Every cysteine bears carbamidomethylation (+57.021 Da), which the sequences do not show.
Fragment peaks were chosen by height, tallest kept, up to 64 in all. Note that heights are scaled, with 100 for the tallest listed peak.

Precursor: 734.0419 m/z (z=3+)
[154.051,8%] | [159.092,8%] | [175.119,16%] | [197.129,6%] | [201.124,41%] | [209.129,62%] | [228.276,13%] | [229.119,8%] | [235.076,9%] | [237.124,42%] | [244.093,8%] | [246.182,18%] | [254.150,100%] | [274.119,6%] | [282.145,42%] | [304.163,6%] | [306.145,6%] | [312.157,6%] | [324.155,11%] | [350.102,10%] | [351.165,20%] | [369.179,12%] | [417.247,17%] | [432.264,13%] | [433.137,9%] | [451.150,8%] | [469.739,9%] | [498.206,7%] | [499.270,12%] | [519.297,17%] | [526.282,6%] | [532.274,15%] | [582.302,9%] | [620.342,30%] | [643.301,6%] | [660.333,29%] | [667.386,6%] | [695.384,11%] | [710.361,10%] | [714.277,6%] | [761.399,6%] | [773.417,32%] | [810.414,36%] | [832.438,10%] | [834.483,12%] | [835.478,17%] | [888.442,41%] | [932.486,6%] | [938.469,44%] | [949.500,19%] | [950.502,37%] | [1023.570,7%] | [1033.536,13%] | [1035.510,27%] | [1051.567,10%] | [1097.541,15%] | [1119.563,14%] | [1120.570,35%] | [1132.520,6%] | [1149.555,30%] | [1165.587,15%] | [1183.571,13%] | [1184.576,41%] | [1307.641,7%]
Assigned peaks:
y1	175.119
internal-PV	197.129
a2	201.124
y3 2+	209.129
b2	229.119
internal-DQ	244.093
y2	304.163
internal-PVD	312.157
y3	417.247
b8 2+	469.739
b4	499.270
b9 2+	526.282
y4	532.274
y5-NH3	643.301
y5	660.333
a6	667.386
b6	695.384
y6	773.417
b7	810.414
y7	888.442
b8	938.469
b9-H2O	1033.536
y8	1035.510
b9	1051.567
y9-NH3	1132.520
y9	1149.555
b10	1165.587
Likeliest peptide: DINRPVDQLNFDLQDLER
Reliability: 99%
Calculated mass: 2199.0920 Da | Intensity explained: 44% | Neutral mass: 2199.104 Da | Order not shown by the fragments: D1-I2, N3-R4, P5-V6

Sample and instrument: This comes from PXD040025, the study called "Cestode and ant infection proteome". The sample is from Temnothorax nylanderi. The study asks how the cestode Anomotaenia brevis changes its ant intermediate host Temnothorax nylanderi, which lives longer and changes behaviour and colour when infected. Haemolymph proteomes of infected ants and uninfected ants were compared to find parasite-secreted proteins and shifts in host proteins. Digestion of the proteins employed trypsin. Spectra were acquired by HCD fragmentation; the instrument was Q Exactive HF.